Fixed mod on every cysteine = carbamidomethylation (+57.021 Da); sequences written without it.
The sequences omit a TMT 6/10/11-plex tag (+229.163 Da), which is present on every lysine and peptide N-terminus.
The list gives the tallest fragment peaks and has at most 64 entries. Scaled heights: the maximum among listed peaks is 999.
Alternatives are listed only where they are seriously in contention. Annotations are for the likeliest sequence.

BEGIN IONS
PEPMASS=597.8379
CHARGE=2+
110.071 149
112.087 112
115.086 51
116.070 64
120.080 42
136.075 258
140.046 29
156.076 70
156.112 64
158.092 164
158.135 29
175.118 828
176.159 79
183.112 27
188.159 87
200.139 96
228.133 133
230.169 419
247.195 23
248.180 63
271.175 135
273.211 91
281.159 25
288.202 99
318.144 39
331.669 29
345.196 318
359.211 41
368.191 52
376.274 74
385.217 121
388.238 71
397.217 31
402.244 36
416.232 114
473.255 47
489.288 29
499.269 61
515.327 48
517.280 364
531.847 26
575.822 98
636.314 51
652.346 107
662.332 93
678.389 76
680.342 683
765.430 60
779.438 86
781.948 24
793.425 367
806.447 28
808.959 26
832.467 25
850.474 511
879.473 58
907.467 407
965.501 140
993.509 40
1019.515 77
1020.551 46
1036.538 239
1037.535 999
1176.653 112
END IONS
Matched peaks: 175.118 is y1 +R; 288.202 is y2 +L; 402.244 is y3 +N; 515.327 is y4 +L; 678.389 is y5 +Y; 779.438 is y6 +T; 850.474 is y7 +A; 345.196 is b1 +D; 416.232 is b2 +A; 517.280 is b3 +T; 680.342 is b4 +Y; 793.425 is b5 +L; 907.467 is b6 +N; 1020.551 is b7 +L; 158.092 is y1-NH3; 271.175 is y2-NH3; 385.217 is y3-NH3; 832.467 is y7-H2O; 499.269 is b3-H2O; 662.332 is b4-H2O; 388.238 is a2; 489.288 is a3; 652.346 is a4; 765.430 is a5; 879.473 is a6; 200.139 is internal LN-CO; 228.133 is internal LN; 112.087 is Imm-R-NH3; 136.075 is Imm-Y; 230.169 is cleaved tag
Candidate: DATYLNLR
Match confidence: very high, 99%
Alternative assignments: nothing close
Precursor error: +0.4 ppm; Source protein: Vesicle-trafficking protein SEC22b (NEMVEDRAFT_v1g165401, A7S1V0); Location: 183-190; Measured neutral mass: 1193.661 Da; Stretches of unproven order: none

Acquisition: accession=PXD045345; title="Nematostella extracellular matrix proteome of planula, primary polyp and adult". The sample was sourced from Nematostella vectensis. Conditions of this sample: material: decellularized mesoglea (extracellular matrix). For digestion, trypsin was used. The instrument was Q Exactive.